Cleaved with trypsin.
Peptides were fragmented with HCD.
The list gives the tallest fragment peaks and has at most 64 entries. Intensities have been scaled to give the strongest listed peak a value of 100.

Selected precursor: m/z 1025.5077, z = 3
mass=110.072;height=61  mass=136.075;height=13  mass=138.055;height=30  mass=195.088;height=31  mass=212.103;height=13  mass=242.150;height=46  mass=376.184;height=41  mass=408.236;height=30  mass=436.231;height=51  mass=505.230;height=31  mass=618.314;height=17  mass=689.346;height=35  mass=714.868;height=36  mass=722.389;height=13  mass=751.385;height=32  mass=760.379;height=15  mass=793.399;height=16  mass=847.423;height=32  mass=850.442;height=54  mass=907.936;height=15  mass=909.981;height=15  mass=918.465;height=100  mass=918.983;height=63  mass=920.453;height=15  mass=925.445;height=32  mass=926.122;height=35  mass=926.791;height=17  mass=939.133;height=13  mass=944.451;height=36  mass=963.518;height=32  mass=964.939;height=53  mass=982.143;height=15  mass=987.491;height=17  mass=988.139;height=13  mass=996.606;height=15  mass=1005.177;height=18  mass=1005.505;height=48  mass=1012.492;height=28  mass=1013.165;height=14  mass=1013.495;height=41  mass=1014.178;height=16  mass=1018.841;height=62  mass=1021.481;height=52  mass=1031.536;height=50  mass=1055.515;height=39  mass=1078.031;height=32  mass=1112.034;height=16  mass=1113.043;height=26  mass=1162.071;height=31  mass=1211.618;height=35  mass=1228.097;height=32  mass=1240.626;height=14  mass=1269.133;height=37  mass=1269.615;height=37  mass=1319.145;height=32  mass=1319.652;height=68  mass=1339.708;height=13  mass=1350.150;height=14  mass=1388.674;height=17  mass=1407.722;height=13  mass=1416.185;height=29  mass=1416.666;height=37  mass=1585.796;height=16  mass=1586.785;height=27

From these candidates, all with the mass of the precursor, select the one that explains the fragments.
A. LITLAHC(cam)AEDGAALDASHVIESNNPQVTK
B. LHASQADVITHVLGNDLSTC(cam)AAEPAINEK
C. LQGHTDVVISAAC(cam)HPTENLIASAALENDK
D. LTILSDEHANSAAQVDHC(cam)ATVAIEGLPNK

Option C, LQGHTDVVISAAC(cam)HPTENLIASAALENDK. Matching the b and y ions to the spectrum gives 0 for A, 2 for B, 20 for C and 0 for D.

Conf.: 99%
Explained peaks:
Imm-H	110.072
b2	242.150
y3	376.184
a4	408.236
b4	436.231
y4	505.230
y5	618.314
y6	689.346
b7	751.385
y7	760.379
y15++	793.399
y8	847.423
b8	850.442
y9	918.465
y26+++	926.122
b9	963.518
b19-H2O++	1013.495
y10	1031.536
y21++	1113.043
y24++	1269.615
b26++	1350.150
y26++	1388.674
y15	1585.796
b15	1586.785